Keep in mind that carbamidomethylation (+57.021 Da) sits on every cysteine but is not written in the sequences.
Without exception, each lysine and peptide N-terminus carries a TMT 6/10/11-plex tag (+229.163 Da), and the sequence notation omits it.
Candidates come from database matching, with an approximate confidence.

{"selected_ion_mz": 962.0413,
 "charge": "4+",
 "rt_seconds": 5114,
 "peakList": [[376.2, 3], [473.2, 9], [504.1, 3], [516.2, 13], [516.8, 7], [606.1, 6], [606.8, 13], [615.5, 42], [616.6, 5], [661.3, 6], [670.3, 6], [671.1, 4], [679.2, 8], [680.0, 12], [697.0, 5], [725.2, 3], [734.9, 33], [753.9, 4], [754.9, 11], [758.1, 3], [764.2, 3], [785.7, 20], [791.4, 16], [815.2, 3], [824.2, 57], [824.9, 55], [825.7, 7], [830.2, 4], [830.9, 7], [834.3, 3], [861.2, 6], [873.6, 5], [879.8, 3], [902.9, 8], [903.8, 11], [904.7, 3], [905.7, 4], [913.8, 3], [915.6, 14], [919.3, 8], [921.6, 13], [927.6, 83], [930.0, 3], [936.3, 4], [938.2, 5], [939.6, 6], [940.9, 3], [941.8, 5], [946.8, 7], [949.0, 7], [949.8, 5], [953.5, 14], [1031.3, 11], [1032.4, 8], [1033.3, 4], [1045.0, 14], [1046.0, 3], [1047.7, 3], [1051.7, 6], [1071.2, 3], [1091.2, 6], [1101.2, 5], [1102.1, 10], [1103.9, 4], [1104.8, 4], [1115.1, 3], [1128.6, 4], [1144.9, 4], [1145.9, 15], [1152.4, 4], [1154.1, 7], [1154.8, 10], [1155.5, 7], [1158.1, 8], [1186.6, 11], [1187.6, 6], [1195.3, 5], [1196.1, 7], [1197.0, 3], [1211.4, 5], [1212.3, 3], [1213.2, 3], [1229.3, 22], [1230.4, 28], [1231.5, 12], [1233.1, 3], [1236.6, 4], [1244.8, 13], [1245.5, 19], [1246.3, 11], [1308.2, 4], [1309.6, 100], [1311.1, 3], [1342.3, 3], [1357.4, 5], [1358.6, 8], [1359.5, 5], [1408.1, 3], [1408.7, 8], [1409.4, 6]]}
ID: RLGLPLPSDISEPTVSPVISTVQPTPTSNQQK - good, 90%
Chemical formula: C164[13C]8H288N42[15N]2O54 | Calculated monoisotopic mass: 3844.1352 Da | Explained intensity: 11% | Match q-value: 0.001 | From protein: WW domain-binding protein 4 (Wbp4, Q61048) | Taxon: Mus musculus | Residues the ladder does not order: R1-E12, P13-V15, S16-V18, S20-T21, P24-Q31
Fragment ions: 376.2 -> y1, 615.5 -> y9(2+), 754.9 -> b12(2+), 902.9 -> b15(2+), 1045.0 -> b18(2+), 1101.2 -> b19(2+), 1186.6 -> b21-H2O(2+) or b21-NH3(2+), 1195.3 -> b21(2+), 1244.8 -> b22(2+)

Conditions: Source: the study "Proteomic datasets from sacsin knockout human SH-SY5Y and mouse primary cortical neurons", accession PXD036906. The sample was obtained from Mus musculus. Protease for the digest: trypsin. MS2 fragmentation method: CID. Expect fragment mass errors of up to 0.5 m/z.